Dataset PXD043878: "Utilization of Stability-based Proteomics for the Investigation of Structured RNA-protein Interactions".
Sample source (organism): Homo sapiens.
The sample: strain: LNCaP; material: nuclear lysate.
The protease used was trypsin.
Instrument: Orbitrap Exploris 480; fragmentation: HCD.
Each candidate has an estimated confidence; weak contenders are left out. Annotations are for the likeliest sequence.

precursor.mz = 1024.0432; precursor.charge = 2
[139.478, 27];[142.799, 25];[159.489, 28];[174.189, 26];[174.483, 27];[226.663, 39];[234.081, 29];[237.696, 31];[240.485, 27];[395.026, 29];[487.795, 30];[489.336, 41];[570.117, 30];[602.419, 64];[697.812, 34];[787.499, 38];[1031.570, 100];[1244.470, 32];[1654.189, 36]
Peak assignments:
b2 +[+304.2071]-AL	489.34
b3 +I	602.42
b5 +NA	787.50
b7 +DE	1031.57
Candidate: [+304.2071]-ALINADELASDVAGAEAL (prob. 60%)